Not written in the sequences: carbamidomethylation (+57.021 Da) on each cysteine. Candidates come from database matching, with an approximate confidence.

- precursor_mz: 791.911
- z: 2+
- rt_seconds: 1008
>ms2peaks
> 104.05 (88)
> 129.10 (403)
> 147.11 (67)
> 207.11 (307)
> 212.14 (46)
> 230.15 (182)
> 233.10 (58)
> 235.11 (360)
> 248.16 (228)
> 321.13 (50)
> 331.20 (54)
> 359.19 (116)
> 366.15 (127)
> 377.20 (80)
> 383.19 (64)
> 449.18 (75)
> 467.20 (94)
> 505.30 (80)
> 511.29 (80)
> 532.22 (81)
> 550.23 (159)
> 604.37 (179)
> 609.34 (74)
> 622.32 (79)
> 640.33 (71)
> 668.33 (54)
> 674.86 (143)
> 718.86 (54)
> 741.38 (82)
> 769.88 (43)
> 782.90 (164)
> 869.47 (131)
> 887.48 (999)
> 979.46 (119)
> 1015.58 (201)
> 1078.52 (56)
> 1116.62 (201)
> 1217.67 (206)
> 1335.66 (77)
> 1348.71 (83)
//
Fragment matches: 104.05 is immonium M | 129.10 is y1-H2O | 147.11 is y1 | 207.11 is a2 | 230.15 is y2-H2O | 233.10 is int. MT | 235.11 is b2 | 248.16 is y2 | 331.20 is int. TTK | 359.19 is y3-H2O | 366.15 is b3 | 377.20 is y3 | 383.19 is int. PADV | 449.18 is b4-H2O | 467.20 is b4 | 505.30 is y4 | 511.29 is int. PADVK | 550.23 is b5-H2O | 604.37 is y5 | 609.34 is y11++ | 640.33 is int. PADVKE | 668.33 is b12++ | 674.86 is y12++ | 718.86 is b13++ | 782.90 is parent-H2O++ | 869.47 is y8-H2O | 887.48 is y8 | 979.46 is b9 | 1015.58 is y9 | 1078.52 is b10 | 1116.62 is y10 | 1217.67 is y11 | 1335.66 is b12 | 1348.71 is y12
Call: SFMTTKPADVKETK, 99%
Mods: none
Chemical formula: C69H115N17O23S
Theoretical neutral mass: 1581.8072 Da
Intensity explained: 93%
Cleavages seen: 10 of 13
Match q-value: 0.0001
Protein match: Cardiomyopathy-associated protein 5 (CMYA5, Q8N3K9)
Protein positions: 1868-1881
Organism: Homo sapiens
Order not shown by the fragments: S1-F2, P7-D9

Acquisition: The biological source of the sample is Homo sapiens. The sample: material: right atrium biopsy; clinical group: mitral valve regurgitation; fraction: 8. The sample was digested using trypsin. MS/MS on Q Exactive, fragmentation by HCD.